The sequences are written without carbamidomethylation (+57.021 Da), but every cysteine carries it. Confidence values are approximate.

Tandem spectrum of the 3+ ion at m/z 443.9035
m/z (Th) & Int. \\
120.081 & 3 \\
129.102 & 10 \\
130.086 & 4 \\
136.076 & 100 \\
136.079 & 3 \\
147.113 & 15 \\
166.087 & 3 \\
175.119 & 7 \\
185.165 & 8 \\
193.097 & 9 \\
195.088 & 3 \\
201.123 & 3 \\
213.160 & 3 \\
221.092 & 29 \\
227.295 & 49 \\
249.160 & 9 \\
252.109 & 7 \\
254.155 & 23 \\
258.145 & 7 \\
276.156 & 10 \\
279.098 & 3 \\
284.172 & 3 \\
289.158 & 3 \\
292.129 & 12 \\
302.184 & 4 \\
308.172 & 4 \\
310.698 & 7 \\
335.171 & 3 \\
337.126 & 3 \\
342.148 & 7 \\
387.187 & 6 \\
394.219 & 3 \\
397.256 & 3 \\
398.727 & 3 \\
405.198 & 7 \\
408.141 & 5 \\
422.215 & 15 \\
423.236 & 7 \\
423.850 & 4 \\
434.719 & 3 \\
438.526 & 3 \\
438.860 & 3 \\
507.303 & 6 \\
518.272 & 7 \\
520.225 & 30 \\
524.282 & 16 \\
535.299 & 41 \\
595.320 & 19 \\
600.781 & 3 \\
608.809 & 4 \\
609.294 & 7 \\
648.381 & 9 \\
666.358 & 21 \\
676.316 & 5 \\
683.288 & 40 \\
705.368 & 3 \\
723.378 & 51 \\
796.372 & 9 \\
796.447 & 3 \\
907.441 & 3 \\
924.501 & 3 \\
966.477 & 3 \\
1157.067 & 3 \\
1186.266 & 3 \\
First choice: IYEGAYHVLHK
Certainty: very strong
Modifications: none | Formula: C63H92N16O16 | Calculated mass: 1328.6877 Da | Intensity explained: 25% | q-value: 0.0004 | From protein: Monoglyceride lipase (MGLL, Q99685) | Protein positions: 263-273 | Species: Homo sapiens | Order not shown by the fragments: Y2-E3, G4-A5, Y6-V8
Annotated peaks: {"136.076": "imm Y", "147.113": "y1", "292.129": "int(GAY)", "129.102": "y1-H2O", "249.160": "a2", "518.272": "y9-H2O^2", "130.086": "y1-NH3", "608.809": "y10^2", "284.172": "y2", "924.501": "y8", "397.256": "y3", "796.447": "y6", "398.727": "y6^2"}
Likely interfering peptide: INHGILYDEEK (3+), giving y2 276.156, y3 405.198, b4 422.215, y4 520.225, b5 535.299, b6 648.381, y5 683.288, y6 796.372, y8 966.477

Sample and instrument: Material from Homo sapiens was analysed. The proteins were cleaved with trypsin. Fragmentation by HCD; spectra measured on Orbitrap Exploris 480.